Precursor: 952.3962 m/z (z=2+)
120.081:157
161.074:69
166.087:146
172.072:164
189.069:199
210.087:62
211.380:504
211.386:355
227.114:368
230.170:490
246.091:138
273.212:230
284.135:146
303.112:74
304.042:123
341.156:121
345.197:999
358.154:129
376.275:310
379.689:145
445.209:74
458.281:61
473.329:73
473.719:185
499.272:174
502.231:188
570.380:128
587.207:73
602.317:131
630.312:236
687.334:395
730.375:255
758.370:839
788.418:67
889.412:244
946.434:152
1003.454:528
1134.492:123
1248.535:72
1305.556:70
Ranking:
1. (+229.16)-DPGMGAMGGMGGGMGGGMF - 99%
Elemental formula: C74[13C]4H123N20[15N]O24S5
Theoretical neutral mass: 1902.7758 Da
Share of listed intensity explained: 63%
Source protein: 60 kDa heat shock protein, mitochondrial (Hspd1, P63038)
Location: 555-573
Protein's organism: Mus musculus
Observed mass: 1902.778 Da
Ions assigned: 166.087 is y1, 345.197 is b1, 499.272 is b3, 630.312 is b4, 687.334 is b5, 758.370 is b6, 889.412 is b7, 946.434 is b8, 1003.454 is b9, 1134.492 is b10, 1248.535 is b12, 1305.556 is b13, 602.317 is a4, 730.375 is a6, 161.074 is int. GM-CO, 172.072 is int. GGG, 189.069 is int. GM, 246.091 is int. GMG, 303.112 is int. GGMG, 120.081 is F immonium, 230.170 is tag ion

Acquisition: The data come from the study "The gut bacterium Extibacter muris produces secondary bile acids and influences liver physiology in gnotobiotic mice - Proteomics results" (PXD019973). This sample is of Mus musculus origin. Sample conditions: material: liver. Proteolysis was carried out with trypsin. Spectra from Q Exactive HF.